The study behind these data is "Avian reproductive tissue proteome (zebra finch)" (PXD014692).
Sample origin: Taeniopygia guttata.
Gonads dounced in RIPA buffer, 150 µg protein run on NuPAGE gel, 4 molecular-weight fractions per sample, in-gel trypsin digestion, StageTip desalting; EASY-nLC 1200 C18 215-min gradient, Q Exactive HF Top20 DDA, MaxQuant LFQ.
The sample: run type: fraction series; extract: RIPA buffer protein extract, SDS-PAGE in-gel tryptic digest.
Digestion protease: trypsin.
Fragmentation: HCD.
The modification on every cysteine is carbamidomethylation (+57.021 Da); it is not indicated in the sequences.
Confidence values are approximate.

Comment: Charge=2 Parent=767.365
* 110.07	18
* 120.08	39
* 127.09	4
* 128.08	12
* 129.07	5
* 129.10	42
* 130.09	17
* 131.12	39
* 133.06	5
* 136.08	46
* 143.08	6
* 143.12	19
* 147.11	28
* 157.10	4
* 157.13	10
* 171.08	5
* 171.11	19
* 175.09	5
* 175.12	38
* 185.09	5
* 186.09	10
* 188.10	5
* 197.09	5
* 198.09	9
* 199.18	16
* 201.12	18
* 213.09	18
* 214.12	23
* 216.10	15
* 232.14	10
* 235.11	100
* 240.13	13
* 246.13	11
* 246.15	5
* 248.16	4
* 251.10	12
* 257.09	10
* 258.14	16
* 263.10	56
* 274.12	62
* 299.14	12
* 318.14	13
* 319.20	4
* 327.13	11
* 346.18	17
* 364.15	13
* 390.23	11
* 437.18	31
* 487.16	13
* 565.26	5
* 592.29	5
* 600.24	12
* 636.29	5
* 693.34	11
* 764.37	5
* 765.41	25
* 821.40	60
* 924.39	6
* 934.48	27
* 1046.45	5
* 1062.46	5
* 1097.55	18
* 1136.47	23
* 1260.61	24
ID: LCYYIGATSDAATK
Confidence in the match: 0.99
Runners-up: none
Calculated monoisotopic mass: 1532.7181 Da; Matched intensity: 38%; Neutral mass: 1532.715 Da
Fragment ions: y1 +K (147.11); y2 +T (248.16); y3 +A (319.20); y4 +A (390.23); y6 +SD (592.29); y7 +T (693.34); y8 +A (764.37); y9 +G (821.40); y10 +I (934.48); y11 +Y (1097.55); y12 +Y (1260.61); b2 +LC (274.12); b3 +Y (437.18); b4 +Y (600.24); y1-H2O (129.10); y1-NH3 (130.09); a2 (246.13); int. CYY (487.16); imm(Y) (136.08)